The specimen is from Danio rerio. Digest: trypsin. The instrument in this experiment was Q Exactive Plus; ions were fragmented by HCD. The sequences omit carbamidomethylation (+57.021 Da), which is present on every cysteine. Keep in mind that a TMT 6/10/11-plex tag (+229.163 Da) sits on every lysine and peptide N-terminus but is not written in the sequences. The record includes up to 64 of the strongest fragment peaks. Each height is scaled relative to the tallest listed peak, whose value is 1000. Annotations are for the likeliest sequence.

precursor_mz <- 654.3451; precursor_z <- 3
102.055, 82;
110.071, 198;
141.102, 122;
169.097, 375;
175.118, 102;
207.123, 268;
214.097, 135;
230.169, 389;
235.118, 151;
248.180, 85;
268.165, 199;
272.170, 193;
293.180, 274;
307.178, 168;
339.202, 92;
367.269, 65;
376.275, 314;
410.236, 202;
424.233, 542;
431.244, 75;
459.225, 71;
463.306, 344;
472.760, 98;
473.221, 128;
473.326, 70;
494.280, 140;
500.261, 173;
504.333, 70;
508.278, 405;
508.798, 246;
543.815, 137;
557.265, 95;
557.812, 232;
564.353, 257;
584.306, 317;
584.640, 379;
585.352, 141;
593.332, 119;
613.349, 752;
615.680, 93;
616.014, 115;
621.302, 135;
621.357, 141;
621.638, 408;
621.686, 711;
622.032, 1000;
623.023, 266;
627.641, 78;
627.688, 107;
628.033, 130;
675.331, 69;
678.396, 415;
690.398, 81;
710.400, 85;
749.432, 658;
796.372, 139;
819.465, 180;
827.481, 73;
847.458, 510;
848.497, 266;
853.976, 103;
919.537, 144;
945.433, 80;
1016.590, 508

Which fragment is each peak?
110.07 [H immonium], 141.10 [internal-PA-28], 169.10 [internal-PA], 207.12 [internal-PH-28], 230.17 [whole tag], 235.12 [internal-PH], 268.17 [internal-PAV], 339.20 [internal-PAVA], 376.28 [y1], 424.23 [b6-98(2+)], 431.24 [b2], 463.31 [y2], 472.76 [b7-98(2+)], 473.22 [b6(2+)], 500.26 [b3-98], 508.28 [b8-98(2+)], 508.80 [y8(2+)], 557.27 [b8(2+)], 557.81 [b9-98(2+)], 564.35 [y3], 593.33 [b10-98(2+)], 613.35 [b4-98], 621.69 [precursor-98(3+)], 678.40 [y4], 710.40 [b5-98], 749.43 [y5], 847.46 [b6-98], 848.50 [y6], 919.54 [y7], 945.43 [b6], 1016.59 [y8]

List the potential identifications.
SNS(ph)LPHPAVANTSK
ID confidence: 90%
Competing matches: S(ph)NSLPHPAVANTSK [5%]
The site of the modification is ambiguous.

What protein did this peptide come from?
Zmp:0000000529 (zmp:0000000529, E7F1C9), residues 520 to 533.

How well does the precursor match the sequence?
m/z (calc) = 654.3468; error = -2.6 ppm.

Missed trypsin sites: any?
No.

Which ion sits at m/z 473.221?
m/z 473.221 = b6(2+); the first 6 residues (SNSLPH), charge 2+.